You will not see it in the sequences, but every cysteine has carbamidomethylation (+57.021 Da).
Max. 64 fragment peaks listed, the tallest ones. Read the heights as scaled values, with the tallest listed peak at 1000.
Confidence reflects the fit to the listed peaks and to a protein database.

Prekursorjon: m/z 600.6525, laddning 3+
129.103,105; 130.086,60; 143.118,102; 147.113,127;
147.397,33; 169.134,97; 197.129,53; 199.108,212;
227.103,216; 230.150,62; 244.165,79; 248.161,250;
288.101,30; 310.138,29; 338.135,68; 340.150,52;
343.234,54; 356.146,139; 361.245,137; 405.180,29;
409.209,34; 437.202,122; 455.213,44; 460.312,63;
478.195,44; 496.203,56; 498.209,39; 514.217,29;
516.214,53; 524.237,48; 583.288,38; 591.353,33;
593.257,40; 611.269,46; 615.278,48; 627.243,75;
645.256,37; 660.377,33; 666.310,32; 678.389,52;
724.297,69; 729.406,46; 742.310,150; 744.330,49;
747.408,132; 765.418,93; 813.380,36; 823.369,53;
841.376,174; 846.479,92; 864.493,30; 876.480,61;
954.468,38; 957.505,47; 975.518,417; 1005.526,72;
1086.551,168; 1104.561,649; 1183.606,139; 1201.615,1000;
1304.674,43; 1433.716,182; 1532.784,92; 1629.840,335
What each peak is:
  147.113 y1 +K
  244.165 y2 +P
  876.480 y7
  1005.526 y8 +E
  1304.674 y11 +DAL
  1433.716 y12 +E
  1532.784 y13 +V
  1629.840 y14 +P
  129.103 y1-H2O
  130.086 y1-NH3
  143.118 a2
Ranked matches:
1. GIPVEDALEFIKDEPK - 99%
Modified residues: none
Bond coverage: 8 of 15
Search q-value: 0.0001
Order not fixed by the main ion series: G1-I2, D6-L8, F10-E14

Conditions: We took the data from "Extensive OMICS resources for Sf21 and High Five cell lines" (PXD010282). The study covers Spodoptera frugiperda and Trichoplusia ni. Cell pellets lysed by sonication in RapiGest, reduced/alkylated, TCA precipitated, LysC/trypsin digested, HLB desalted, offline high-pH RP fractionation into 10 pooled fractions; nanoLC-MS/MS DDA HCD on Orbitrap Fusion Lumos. Proteins were digested with trypsin. Processing: isotope clusters collapsed and converted to charge 1; other peaks left as measured.